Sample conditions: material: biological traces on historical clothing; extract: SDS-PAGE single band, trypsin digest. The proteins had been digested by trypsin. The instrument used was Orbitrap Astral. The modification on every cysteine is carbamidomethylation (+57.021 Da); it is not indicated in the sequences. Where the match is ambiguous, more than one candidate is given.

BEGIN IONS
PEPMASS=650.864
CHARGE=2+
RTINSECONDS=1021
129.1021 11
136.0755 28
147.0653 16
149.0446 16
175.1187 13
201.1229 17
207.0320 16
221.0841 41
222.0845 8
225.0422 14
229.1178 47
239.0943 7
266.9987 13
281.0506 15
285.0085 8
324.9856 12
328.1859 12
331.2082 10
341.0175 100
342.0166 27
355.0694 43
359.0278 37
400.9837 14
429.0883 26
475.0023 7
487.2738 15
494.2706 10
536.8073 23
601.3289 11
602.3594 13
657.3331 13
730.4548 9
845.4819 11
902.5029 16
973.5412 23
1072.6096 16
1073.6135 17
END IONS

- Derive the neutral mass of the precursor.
  It is 1299.713 Da, since (m/z − 1.00728) × 2 gives that value.

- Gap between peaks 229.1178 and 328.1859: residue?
  Delta = 99.0681; match: valine (V) (residue mass 99.0684).

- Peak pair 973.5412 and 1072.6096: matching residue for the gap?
  They sit 99.0684 apart, and that matches valine (V) (residue mass 99.0684).

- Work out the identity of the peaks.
  y1 at 175.1187, a2 at 201.1229, b2 at 229.1178, b3 at 328.1859, y9++ at 487.2738, y10++ at 536.8073, y11++ at 601.3289, y5 at 602.3594, y6 at 730.4548, y7 at 845.4819, y8 at 902.5029, y9 at 973.5412, y10 at 1072.6096, y10 isotope at 1073.6135

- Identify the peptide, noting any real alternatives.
  VEVAGDKLNVTR
Est. probability: 99%
Other contenders: none in contention

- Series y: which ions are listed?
  y1, y5, y6, y7, y8, y9, y10 and y11.

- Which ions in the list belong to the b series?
  b2 and b3.

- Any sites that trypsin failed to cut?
  Missed cleavage count: 1; located after K7.

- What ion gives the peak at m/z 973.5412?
  The ion at m/z 973.5412 is y9, corresponding to the last 9 residues (AGDKLNVTR), charge 1+.